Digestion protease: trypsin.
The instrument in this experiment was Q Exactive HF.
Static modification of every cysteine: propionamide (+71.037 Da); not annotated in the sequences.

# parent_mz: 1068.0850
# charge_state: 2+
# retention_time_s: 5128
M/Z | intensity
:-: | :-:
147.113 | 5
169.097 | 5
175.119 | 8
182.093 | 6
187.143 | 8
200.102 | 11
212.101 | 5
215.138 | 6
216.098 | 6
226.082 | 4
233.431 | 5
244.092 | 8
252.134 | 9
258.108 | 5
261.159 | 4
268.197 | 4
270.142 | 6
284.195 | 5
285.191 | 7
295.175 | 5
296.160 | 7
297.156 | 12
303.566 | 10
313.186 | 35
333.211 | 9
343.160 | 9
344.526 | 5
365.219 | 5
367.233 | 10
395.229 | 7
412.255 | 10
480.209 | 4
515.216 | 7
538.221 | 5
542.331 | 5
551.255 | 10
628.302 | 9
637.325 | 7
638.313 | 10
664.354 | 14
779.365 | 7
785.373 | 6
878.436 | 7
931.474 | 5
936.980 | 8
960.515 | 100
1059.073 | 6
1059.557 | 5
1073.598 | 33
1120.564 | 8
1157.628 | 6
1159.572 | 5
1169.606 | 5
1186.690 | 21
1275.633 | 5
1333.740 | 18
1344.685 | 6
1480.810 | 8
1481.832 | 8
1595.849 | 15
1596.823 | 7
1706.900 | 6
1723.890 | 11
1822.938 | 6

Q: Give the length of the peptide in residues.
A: Peptide length = 19 residues.

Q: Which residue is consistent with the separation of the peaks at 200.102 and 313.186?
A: Gap of 113.084 observed, consistent with residue mass 113.084 for leucine or isoleucine (L/I).

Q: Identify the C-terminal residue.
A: K = lysine.

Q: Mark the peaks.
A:
147.113  y1
333.211  y3
960.515  y9
1073.598  y10
1186.690  y11
1333.740  y12
1480.810  y13
1595.849  y14
1723.890  y15
200.102  b2
313.186  b3
412.255  b4
1706.900  y15-NH3
182.093  b2-H2O
295.175  b3-H2O
296.160  b3-NH3
395.229  b4-NH3
637.325  b6-H2O
638.313  b6-NH3
785.373  b7-NH3
931.474  b8-H2O
1157.628  b10-H2O
285.191  a3
1059.073  precursor-H2O^2
1059.557  precursor-NH3^2
169.097  internal-PA
216.098  internal-QS
244.092  internal-QD
261.159  internal-FL
284.195  internal-ALV
297.156  internal-PAQ
343.160  internal-VQD

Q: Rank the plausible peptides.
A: QALVQDFFLLPAQSMISVK, probability 99%